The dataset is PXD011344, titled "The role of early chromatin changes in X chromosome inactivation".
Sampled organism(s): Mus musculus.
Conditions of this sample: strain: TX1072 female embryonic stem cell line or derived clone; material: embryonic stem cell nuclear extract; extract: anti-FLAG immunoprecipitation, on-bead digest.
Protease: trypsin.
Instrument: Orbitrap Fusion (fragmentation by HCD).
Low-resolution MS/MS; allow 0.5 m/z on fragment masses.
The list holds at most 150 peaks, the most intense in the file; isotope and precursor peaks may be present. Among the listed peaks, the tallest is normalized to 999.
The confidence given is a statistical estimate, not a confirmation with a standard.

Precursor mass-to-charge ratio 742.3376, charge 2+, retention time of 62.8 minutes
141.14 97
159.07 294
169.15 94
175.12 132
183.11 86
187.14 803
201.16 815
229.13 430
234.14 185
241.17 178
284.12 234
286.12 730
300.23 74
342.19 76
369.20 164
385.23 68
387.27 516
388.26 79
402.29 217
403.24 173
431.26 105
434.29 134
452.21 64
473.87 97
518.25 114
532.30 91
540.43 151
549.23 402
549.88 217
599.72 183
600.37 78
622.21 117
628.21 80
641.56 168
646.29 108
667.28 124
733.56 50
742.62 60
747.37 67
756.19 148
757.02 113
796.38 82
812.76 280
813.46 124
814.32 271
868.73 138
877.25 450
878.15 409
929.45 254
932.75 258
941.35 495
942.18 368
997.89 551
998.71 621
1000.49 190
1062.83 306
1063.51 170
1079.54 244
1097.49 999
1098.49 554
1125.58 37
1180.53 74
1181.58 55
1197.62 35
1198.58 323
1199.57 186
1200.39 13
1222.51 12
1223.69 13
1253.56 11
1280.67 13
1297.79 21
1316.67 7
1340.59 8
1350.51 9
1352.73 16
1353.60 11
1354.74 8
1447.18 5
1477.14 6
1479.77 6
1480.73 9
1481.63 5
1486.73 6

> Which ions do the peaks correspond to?
- 175.12: y1 +R
- 387.27: y3 +DP
- 229.13: b2 +EV
- 549.23: b5 +CNC
- 646.29: b6 +P
- 1000.49: b10
- 1097.49: b11 +P
- 369.20: y3-H2O
- 532.30: b5-NH3
- 1079.54: b11-H2O
- 201.16: a2
- 733.56: precursor-H2O++
- 388.26: y3 M+1
- 1098.49: b11 M+1

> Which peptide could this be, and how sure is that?
EVCNCPPLSGPDPR
Est. probability: 0.90
Also possible: none

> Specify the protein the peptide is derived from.
Metalloendopeptidase OMA1, mitochondrial (Oma1, Q9D8H7), residues 457 to 470.

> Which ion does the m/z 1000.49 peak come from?
The ion b10 accounts for m/z 1000.49: the first 10 residues (EVCNCPPLSG), charge 1+.

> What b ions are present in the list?
b2, b5, b6, b10 and b11.